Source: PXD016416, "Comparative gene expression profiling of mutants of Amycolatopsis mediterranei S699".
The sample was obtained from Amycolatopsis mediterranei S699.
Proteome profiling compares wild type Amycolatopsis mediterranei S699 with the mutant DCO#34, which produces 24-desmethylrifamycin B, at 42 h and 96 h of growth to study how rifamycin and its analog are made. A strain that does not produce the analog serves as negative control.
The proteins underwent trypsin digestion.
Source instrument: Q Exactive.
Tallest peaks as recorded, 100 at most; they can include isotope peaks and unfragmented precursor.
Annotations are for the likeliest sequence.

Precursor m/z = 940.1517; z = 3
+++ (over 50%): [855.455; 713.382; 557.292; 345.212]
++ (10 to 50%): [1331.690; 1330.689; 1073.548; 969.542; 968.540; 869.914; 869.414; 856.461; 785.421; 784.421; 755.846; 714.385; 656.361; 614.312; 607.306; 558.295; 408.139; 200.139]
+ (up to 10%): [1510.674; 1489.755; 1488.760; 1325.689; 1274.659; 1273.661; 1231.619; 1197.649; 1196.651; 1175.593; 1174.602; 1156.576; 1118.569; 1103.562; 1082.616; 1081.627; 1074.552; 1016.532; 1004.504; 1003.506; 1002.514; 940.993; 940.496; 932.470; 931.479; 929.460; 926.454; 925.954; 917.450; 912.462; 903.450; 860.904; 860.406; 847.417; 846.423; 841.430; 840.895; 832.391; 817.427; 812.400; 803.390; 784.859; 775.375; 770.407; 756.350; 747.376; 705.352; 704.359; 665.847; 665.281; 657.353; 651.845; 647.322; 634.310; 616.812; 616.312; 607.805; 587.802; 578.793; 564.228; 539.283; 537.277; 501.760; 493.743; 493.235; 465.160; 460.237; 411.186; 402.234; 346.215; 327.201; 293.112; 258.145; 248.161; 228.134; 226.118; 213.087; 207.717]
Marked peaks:
* 248.161 = y2 +TK
* 345.212 = y3 +P
* 460.237 = y4 +D
* 557.292 = y5 +P
* 656.361 = y6 +V
* 713.382 = y7 +G
* 784.421 = y8 +A
* 855.455 = y9 +A
* 968.540 = y10 +L
* 1081.627 = y11 +L
* 1196.651 = y12 +D
* 1325.689 = y13 +E
* 1488.760 = y14 +Y
* 228.134 = b2 +(cam)-GL
* 647.322 = b6
* 817.427 = b8 +GL
* 931.479 = b9 +N
* 1002.514 = b10 +A
* 501.760 = b10++
* 1073.548 = b11 +A
* 537.277 = b11++
* 1174.602 = b12 +T
* 587.802 = b12++
* 1231.619 = b13 +G
* 616.312 = b13++
* 1330.689 = b14 +V
* 665.847 = b14++
* 747.376 = b15++ +Y
* 869.414 = b17++ +ED
* 925.954 = b18++ +L
* 327.201 = y3-H2O
* 539.283 = y5-H2O
* 493.235 = b5-NH3
* 1156.576 = b12-H2O
* 578.793 = b12-H2O++
* 607.306 = b13-H2O++
* 803.390 = b16-NH3++
* 860.406 = b17-H2O++
* 917.450 = b18-NH3++
* 200.139 = a2
* 213.087 = internal PD
* 226.118 = internal PQ
* 258.145 = internal TGV
* 293.112 = internal YE
* 408.139 = internal YED
* 411.186 = internal PDPT
* 346.215 = y3 13C
* 558.295 = y5 13C
* 607.805 = b13-H2O++ 13C
* 616.812 = b13++ 13C
* 714.385 = y7 13C
* 785.421 = y8 13C
* 856.461 = y9 13C
* 860.904 = b17-H2O++ 13C
* 869.914 = b17++ 13C
* 926.454 = b18++ 13C
* 969.542 = y10 13C
* 1074.552 = b11 13C
* 1197.649 = y12 13C
* 1331.690 = b14 13C
* 1489.755 = y14 13C
Proposed peptides:
- (cam)-GLPQGHGLNAATGVYEDLLAAGVPDPTK, 35%
- GLPQGH(cam)GLNAATGVYEDLLAAGVPDPTK, 15%
- something unlisted, 50%
Measured neutral mass: 2817.433 Da